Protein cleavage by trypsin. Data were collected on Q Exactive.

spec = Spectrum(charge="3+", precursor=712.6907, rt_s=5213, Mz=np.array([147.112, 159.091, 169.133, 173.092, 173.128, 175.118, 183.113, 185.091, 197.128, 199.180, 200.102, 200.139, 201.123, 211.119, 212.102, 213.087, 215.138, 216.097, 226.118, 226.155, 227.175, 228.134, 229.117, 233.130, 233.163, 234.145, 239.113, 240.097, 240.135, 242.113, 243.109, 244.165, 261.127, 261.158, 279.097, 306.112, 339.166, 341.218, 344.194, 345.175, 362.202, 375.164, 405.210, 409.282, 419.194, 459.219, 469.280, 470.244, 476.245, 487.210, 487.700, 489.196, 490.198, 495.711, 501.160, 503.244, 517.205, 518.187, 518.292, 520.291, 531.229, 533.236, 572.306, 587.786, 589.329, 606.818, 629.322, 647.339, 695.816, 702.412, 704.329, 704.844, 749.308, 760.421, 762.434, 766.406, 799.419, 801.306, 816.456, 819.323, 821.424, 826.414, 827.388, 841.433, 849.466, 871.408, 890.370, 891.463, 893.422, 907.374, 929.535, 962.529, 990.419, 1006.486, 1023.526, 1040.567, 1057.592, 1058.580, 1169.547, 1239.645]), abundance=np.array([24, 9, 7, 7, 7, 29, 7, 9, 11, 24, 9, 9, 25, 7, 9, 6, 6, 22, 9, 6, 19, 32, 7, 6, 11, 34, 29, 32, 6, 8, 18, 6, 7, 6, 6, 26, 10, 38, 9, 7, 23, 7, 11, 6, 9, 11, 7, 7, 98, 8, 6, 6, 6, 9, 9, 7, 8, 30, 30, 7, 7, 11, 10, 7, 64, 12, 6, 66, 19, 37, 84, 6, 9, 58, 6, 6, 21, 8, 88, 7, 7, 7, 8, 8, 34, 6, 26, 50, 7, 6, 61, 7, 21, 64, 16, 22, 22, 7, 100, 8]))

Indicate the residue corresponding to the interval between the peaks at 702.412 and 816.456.
Delta = 114.044; match: asparagine (N) (residue mass 114.043).

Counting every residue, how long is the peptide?
It contains 20 residues.

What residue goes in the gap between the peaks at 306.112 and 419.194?
The spacing of 113.082 matches leucine or isoleucine (L/I), whose residue mass is 113.084.

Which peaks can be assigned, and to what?
y4+ at 476.245, y7+ at 816.456, y5+ at 589.329, y8+ at 929.535, internal LNL at 341.218, y6+ at 702.412, y2+ at 234.145, b3+ at 306.112, y1+ at 147.112, y3+ at 362.202, y9-NH3+ at 1040.567, y9+ at 1057.592, b10-H2O+ at 990.419, y7-NH3+ at 799.419, y4-NH3+ at 459.219, b5+ at 533.236, y5-NH3+ at 572.306, b7+ at 749.308, y3-H2O+ at 344.194, b4+ at 419.194, b3-CH4SO+ at 242.113, b8-NH3+ at 819.323, y3-NH3+ at 345.175, y3-NH3++ at 173.092, y9-H2O++ at 520.291, b9+ at 907.374

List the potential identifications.
ASM(ox)LNTDSATAQLNLINQSK
How sure: near certain, 99%

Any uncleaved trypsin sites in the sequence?
Count: 0.

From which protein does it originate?
TLN (MEDL_3174, A0A8S3Q0V7), residues 866 to 885.

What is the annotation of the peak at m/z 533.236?
The peak at m/z 533.236 is assigned to b5+, which represents the first 5 residues (ASMLN), charge 1+.